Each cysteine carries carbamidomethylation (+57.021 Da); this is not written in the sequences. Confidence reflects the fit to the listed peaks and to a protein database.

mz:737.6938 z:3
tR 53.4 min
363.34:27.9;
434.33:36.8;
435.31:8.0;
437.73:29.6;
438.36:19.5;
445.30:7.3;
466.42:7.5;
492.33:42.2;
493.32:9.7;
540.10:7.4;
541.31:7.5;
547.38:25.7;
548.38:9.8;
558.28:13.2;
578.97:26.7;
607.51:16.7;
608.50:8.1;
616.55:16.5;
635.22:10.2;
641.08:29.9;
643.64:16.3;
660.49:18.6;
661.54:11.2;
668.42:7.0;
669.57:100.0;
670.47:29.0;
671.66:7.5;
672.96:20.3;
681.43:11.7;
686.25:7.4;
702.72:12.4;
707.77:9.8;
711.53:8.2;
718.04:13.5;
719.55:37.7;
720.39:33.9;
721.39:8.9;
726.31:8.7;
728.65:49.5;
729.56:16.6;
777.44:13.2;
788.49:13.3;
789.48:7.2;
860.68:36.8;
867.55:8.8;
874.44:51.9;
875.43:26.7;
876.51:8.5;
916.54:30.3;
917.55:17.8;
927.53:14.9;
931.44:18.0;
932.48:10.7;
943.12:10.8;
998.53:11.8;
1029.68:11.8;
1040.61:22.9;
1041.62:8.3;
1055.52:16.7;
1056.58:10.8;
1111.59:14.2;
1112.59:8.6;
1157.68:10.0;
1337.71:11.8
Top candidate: RGLP(+15.99)GALGEMGPQGPP(+15.99)GDP(+15.99)GFR
Match confidence: 0.65
Runners-up: something unlisted, probability 0.35
Fragment annotation: 669.57 -> b(14)²⁺, 874.44 -> y(8), 492.33 -> y(4), 434.33 -> b(9)²⁺, 860.68 -> b(18)²⁺, 641.08 -> b(13)²⁺, 437.73 -> y(8)²⁺, 875.43 -> y(8) 13C, 578.97 -> y(11)²⁺, 672.96 -> y(13)²⁺, 660.49 -> b(14)-H2O²⁺, 931.44 -> y(9), 607.51 -> y(12)²⁺, 1055.52 -> b(11), 718.04 -> b(15)²⁺, 777.44 -> y(7), 998.53 -> b(10), 1337.71 -> b(14), 681.43 -> b(7), 943.12 -> y(19)²⁺, 1056.58 -> b(11) 13C, 932.48 -> y(9) 13C, 493.32 -> y(4) 13C, 867.55 -> b(9), 466.42 -> y(9)²⁺

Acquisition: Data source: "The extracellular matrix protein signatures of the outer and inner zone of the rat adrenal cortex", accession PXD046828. The sample was sourced from Rattus norvegicus. Recorded for this sample: strain: Sprague-Dawley; extract: decellularized extracellular matrix; sex: female. Proteins were subjected to digestion with trypsin. Acquired on LTQ Orbitrap Velos with CID. Fragments were measured at unit resolution, so match them within 0.5 m/z.